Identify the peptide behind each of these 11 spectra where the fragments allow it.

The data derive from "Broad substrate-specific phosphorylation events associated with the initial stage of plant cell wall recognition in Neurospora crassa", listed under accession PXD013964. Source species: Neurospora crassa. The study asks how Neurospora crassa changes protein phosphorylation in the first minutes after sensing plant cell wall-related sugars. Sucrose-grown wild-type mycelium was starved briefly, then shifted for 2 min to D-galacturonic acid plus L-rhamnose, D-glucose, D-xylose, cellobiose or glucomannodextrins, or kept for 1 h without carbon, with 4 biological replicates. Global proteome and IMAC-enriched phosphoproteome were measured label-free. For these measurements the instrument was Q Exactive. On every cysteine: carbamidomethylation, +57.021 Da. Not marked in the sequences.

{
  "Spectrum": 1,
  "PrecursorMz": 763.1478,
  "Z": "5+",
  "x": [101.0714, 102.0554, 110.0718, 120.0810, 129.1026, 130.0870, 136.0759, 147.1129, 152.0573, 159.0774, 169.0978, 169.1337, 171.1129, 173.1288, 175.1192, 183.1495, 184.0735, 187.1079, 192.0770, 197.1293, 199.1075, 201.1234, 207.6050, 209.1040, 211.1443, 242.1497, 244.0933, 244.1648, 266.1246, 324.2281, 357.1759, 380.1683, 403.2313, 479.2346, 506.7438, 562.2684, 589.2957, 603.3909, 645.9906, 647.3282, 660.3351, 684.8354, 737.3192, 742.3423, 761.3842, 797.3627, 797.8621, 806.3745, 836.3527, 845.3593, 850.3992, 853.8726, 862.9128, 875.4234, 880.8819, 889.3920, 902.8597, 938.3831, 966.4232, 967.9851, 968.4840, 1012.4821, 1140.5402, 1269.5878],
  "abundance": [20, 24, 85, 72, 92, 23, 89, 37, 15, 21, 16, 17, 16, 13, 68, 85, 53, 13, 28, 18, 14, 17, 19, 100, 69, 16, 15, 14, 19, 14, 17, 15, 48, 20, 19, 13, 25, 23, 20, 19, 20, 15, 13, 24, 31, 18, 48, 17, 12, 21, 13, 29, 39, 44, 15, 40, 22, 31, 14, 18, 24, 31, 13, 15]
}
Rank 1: unidentified

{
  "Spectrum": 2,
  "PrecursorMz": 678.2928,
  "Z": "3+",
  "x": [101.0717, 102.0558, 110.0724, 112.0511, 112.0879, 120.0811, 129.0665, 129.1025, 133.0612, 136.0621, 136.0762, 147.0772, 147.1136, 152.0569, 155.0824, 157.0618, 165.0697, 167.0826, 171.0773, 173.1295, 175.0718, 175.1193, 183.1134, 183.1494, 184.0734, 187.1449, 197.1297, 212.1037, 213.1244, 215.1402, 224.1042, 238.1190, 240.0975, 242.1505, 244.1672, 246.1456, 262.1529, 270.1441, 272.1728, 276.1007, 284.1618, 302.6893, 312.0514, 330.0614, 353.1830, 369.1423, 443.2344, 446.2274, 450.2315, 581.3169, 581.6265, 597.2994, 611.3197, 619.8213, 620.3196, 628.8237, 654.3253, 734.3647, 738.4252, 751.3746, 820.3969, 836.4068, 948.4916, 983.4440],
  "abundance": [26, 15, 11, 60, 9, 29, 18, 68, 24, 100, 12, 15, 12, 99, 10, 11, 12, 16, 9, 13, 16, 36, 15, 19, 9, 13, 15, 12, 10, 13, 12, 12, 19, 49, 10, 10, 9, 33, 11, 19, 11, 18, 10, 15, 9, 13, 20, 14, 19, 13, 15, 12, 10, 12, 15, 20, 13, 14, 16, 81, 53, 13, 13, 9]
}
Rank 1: SSLTS[+79.9663]GSSSIKS[+79.9663]PGFSTSR
Confidence: very low
Could also be: SSLT[+79.9663]SGSSSIKS[+79.9663]PGFSTSR (very low); SSLTSGSS[+79.9663]SIKS[+79.9663]PGFSTSR (very low); SSLTSGSSS[+79.9663]IKS[+79.9663]PGFSTSR (very low)
Annotation for the first candidate: 112.09 imm(R-NH3), 120.08 imm(F), 147.08 a2, 157.06 b2-H2O, 175.07 b2, 175.12 y1, 262.15 y2, 270.14 b3-H2O, 450.23 y4, 597.30 y5, 654.33 y6, 751.37 y7, 820.40 y8-H3PO4, 948.49 y9-H3PO4

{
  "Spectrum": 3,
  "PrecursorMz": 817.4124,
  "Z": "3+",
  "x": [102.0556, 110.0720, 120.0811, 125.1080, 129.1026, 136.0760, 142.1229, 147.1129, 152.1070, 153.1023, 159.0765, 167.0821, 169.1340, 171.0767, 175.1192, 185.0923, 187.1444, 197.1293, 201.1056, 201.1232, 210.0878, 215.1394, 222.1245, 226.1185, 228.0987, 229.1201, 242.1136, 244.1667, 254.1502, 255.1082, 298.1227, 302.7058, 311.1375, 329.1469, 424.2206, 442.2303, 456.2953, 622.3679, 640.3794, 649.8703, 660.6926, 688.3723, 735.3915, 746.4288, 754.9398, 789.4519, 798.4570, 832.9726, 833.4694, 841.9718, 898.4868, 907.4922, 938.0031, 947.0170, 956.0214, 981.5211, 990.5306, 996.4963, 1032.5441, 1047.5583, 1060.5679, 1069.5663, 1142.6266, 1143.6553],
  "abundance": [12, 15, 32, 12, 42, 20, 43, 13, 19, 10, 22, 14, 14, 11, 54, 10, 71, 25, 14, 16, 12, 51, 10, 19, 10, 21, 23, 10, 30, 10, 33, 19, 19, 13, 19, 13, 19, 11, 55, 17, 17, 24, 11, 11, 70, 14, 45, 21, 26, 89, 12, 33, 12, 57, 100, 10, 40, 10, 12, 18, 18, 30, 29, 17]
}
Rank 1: LTGTS[+79.9663]PMSSPIRPGYGKPSPLAR
Confidence: high
Could also be: LTGTSPMSS[+79.9663]PIRPGYGKPSPLAR (very low)
Mods: phosphorylation on S5 | Theoretical neutral mass: 2449.2189 Da | Error: -1.4 ppm
Annotation for the first candidate: 136.08 imm(Y), 159.08 internal TG, 167.08 internal SP-H2O, 175.12 y1, 185.09 internal SP, 187.14 a2, 197.13 b2-H2O, 215.14 b2, 244.17 a3, 254.15 b3-H2O, 442.23 b5-H3PO4, 456.30 y4, 622.37 y6-H2O, 640.38 y6, 649.87 y12++, 746.43 y14-NH3++, 754.94 y14++, 789.45 y15-H2O++, 798.46 y15++, 832.97 y16-H2O++, 833.47 y16-H2O++ M+1, 841.97 y16++, 898.49 y17-H2O++, 907.49 y17++, 947.02 y18-H2O++, 956.02 y18++, 990.53 y19-H3PO4++, 1069.57 y21-H3PO4++, 1142.63 y11

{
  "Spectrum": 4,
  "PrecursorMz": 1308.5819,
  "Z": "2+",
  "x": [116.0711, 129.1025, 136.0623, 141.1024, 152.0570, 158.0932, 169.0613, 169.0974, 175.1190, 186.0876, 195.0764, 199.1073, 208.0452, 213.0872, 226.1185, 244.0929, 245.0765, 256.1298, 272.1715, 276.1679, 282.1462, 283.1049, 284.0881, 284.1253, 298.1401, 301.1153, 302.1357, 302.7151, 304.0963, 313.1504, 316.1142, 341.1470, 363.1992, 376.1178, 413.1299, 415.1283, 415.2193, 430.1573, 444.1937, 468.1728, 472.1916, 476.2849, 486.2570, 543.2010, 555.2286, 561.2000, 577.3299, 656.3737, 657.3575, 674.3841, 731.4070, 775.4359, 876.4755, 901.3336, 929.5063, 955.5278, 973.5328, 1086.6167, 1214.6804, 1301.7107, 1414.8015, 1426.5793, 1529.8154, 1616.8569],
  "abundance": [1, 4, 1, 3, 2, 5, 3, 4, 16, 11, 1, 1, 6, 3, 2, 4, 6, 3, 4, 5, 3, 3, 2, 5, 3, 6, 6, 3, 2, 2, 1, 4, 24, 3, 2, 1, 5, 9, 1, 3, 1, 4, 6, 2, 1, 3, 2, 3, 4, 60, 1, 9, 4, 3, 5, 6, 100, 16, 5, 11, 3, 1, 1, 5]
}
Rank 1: NADEMGDS[+79.9663]VSDLSQLPTTPTISTR selected as M+1
Confidence: high
Could also be: NADEMGDSVS[+79.9663]DLSQLPTTPTISTR selected as M+1 (very low)
Mods: phosphorylation on S8 | Theoretical neutral mass: 2614.1470 Da
Annotation for the first candidate: 158.09 a2, 169.06 b2-NH3, 175.12 y1, 186.09 b2, 199.11 internal PT, 245.08 internal DE, 276.17 y2, 283.10 b3-H2O, 284.09 b3-NH3, 284.13 internal VSD-H2O, 301.12 b3, 302.14 internal VSD, 304.10 internal MGD, 316.11 internal ADE, 363.20 y3, 376.12 internal DEM, 413.13 b4-NH3, 415.22 internal VSDL, 430.16 b4, 476.28 y4, 561.20 b5, 577.33 y5, 656.37 y6-H2O, 657.36 y6-NH3, 674.38 y6, 775.44 y7, 876.48 y8, 901.33 b9-H3PO4, 955.53 y9-H2O, 973.53 y9, 1086.62 y10, 1214.68 y11, 1301.71 y12, 1414.80 y13, 1529.82 y14, 1616.86 y15

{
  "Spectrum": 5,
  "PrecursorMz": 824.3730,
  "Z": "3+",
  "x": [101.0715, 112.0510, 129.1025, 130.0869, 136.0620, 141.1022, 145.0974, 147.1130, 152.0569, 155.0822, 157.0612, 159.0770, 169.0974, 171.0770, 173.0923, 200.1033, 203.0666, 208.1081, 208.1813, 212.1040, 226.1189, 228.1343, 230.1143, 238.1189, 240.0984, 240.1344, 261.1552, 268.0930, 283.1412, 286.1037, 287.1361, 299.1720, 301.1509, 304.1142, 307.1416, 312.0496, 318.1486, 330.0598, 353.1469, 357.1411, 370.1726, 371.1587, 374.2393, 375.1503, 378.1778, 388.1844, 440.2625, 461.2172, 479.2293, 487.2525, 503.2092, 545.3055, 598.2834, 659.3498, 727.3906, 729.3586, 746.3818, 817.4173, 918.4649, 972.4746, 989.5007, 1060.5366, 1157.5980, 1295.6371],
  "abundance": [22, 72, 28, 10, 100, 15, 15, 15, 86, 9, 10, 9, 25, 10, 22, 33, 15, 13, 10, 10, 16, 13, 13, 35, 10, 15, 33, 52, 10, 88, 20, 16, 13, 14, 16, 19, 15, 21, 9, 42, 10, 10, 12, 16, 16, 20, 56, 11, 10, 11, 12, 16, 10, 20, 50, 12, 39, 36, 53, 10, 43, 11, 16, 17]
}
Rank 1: DSTAQTSAQVASS[+79.9663]PAATASNGNLNK
Confidence: low
Could also be: DSTAQTSAQVAS[+79.9663]SPAATASNGNLNK (very low); DSTAQTS[+79.9663]AQVASSPAATASNGNLNK (very low); DSTAQT[+79.9663]SAQVASSPAATASNGNLNK (very low)
Annotation for the first candidate: 101.07 imm(Q), 129.10 y1-H2O, 130.09 y1-NH3, 147.11 y1, 203.07 b2, 240.13 internal PAA, 261.16 y2, 283.14 internal TAQ-H2O, 286.10 b3-H2O, 287.14 internal SAQ, 299.17 internal AQV, 301.15 internal TAQ, 304.11 b3, 357.14 b4-H2O, 374.24 y3, 375.15 b4, 388.18 internal STAQ, 503.21 b5, 545.31 y5, 659.35 y6, 729.36 y7-NH3, 746.38 y7, 817.42 y8, 918.46 y9, 972.47 y10-NH3, 989.50 y10, 1060.54 y11, 1157.60 y12

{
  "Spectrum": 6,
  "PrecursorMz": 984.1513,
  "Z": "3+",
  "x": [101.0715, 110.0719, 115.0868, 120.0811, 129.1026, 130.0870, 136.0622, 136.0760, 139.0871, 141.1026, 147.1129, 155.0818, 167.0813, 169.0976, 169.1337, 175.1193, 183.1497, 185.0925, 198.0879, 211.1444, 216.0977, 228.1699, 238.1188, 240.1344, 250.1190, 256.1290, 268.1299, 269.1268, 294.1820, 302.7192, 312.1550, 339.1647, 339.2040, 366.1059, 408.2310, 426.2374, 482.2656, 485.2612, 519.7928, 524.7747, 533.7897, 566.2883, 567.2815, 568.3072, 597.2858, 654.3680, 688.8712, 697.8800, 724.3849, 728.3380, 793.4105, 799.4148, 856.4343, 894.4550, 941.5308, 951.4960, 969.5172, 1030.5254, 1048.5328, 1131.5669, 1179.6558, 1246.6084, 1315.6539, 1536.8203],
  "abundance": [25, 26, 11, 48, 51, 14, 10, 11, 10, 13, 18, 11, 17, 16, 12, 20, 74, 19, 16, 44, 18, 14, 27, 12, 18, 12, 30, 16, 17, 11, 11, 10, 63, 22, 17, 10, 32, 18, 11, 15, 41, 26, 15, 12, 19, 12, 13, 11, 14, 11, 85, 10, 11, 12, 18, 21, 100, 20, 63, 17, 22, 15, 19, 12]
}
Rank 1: no reliable match

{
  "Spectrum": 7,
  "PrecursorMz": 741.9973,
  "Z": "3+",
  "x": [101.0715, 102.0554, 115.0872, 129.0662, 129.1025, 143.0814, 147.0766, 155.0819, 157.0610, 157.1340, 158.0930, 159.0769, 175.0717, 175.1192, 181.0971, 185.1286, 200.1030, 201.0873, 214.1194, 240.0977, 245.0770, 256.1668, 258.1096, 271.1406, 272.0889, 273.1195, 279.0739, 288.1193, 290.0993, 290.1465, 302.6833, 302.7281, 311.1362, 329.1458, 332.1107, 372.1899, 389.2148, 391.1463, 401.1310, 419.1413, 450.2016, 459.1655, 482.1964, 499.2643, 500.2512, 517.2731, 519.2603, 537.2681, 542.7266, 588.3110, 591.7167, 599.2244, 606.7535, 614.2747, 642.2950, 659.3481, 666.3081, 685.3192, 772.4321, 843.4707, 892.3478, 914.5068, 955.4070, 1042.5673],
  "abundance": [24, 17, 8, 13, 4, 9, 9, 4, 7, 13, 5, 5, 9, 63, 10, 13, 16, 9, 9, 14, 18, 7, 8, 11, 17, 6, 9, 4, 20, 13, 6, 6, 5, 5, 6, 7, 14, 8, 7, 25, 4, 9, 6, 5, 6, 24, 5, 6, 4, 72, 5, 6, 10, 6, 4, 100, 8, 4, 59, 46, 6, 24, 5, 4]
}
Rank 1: SSDEPT[+79.9663]PTSAEQAALAAQVDR
Confidence: low
Could also be: SSDEPTPTS[+79.9663]AEQAALAAQVDR (very low); SSDEPTPT[+79.9663]SAEQAALAAQVDR (very low)
Annotation for the first candidate: 101.07 imm(Q), 102.06 imm(E), 115.09 internal AA-CO, 143.08 internal AA, 147.08 a2, 157.06 b2-H2O, 157.13 internal AL-CO, 158.09 y1-NH3, 159.08 internal SA, 175.07 b2, 175.12 y1, 185.13 internal AL, 200.10 internal QA, 201.09 internal AE, 240.10 internal EQ-H2O, 245.08 internal DE, 256.17 internal AAL, 258.11 internal EQ, 271.14 internal QAA, 272.09 b3-H2O, 273.12 y2-NH3, 279.07 internal PT[+79.9663], 288.12 internal SAE, 290.10 b3, 290.15 y2, 311.14 internal AEQ-H2O, 329.15 internal AEQ, 332.11 internal SDE, 372.19 y3-NH3, 389.21 y3, 391.15 a4, 401.13 b4-H2O, 419.14 b4, 499.26 y4-H2O, 500.25 y4-NH3, 517.27 y4, 588.31 y5, 614.27 internal PTSAEQ, 659.35 y6, 772.43 y7, 843.47 y8, 914.51 y9, 955.41 b10-H3PO4, 1042.57 y10

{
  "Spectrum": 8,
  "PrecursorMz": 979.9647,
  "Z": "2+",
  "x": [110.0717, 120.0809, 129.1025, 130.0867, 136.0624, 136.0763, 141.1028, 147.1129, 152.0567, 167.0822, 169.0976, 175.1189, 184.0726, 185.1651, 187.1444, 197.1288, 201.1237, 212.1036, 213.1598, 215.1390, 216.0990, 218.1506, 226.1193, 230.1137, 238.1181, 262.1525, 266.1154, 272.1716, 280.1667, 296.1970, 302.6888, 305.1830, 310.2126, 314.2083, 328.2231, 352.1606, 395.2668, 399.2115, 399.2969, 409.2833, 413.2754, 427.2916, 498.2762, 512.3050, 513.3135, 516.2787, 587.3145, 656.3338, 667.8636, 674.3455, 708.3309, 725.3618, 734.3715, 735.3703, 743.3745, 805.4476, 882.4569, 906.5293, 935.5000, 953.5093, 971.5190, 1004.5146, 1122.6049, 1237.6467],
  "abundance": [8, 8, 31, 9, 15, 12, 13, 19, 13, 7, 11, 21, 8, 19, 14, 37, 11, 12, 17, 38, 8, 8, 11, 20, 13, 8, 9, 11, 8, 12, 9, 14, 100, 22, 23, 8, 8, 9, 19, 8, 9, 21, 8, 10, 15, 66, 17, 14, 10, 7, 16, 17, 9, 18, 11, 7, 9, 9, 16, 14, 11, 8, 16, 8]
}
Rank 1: LTLVVTNS[+79.9663]PLS[+79.9663]SAPNSAK
Confidence: very low
Could also be: LTLVVTNS[+79.9663]PLSS[+79.9663]APNSAK (very low); LTLVVT[+79.9663]NS[+79.9663]PLSSAPNSAK (very low); LTLVVT[+79.9663]NSPLS[+79.9663]SAPNSAK (very low)
Annotation for the first candidate: 129.10 y1-H2O, 130.09 y1-NH3, 141.10 internal AP-CO, 147.11 y1, 169.10 internal AP, 185.17 internal LV-CO, 187.14 a2, 197.13 b2-H2O, 201.12 y2-NH3, 212.10 internal PN, 213.16 internal LV, 215.14 b2, 216.10 internal TN, 218.15 y2, 296.20 internal TLV-H2O, 305.18 y3, 310.21 b3-H2O, 314.21 internal TLV, 328.22 b3, 399.30 a4, 409.28 b4-H2O, 413.28 internal TLVV, 427.29 b4, 516.28 y5, 587.31 y6, 656.33 y7-H2O, 674.35 y7, 743.37 y8-H3PO4, 953.51 y10-H3PO4

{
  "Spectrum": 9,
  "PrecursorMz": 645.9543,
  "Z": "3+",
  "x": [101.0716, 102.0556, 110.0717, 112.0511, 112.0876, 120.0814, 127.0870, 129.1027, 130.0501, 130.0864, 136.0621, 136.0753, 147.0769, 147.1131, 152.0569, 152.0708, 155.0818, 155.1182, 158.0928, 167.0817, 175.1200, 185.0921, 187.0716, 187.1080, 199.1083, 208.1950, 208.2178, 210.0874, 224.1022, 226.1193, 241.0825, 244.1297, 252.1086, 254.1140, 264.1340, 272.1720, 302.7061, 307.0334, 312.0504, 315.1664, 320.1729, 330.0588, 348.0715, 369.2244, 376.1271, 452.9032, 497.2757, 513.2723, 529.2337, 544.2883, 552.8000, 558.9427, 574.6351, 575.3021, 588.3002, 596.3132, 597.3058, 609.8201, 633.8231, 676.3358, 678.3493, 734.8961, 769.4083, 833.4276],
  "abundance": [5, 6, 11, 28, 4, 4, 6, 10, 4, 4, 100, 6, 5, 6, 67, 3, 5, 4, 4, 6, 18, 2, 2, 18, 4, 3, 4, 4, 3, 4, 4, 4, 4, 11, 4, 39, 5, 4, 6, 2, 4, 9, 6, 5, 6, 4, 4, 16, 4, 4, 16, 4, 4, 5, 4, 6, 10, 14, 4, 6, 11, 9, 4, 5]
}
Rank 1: not identified

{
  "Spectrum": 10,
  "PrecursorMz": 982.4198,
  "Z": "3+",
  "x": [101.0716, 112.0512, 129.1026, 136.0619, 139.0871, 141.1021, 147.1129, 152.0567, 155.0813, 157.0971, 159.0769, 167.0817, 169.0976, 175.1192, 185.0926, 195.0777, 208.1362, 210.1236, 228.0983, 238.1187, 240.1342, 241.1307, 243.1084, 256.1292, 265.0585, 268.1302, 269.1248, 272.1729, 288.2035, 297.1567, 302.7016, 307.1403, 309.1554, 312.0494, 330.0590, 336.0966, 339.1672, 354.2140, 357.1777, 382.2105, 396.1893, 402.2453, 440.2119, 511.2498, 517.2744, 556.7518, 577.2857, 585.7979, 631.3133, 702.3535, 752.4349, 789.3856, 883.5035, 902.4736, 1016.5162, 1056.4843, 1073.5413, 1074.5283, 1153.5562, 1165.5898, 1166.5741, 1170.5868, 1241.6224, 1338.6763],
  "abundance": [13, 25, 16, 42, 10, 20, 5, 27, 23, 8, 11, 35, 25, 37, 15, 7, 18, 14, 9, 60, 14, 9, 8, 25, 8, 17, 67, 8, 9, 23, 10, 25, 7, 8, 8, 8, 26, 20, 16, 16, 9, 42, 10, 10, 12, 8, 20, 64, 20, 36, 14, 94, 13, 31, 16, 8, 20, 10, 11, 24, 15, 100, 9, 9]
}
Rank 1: unknown

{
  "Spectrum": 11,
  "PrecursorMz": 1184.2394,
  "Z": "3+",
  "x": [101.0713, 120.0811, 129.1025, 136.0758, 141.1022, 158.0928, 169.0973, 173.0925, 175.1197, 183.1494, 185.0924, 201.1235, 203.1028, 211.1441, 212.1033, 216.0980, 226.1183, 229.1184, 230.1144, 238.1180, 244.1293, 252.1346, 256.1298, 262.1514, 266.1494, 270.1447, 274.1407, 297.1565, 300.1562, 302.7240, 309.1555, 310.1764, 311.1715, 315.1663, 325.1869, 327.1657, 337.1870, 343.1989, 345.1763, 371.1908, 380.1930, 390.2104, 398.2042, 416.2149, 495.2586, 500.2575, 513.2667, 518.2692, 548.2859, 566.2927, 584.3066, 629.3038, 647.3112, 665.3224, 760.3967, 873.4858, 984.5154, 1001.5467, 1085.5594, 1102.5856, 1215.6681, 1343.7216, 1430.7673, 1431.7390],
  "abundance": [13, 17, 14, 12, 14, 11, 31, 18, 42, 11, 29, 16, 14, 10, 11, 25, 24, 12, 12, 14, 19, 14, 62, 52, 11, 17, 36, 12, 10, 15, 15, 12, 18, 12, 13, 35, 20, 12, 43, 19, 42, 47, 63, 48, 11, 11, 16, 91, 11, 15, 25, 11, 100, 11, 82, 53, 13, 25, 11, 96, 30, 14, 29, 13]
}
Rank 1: no reliable match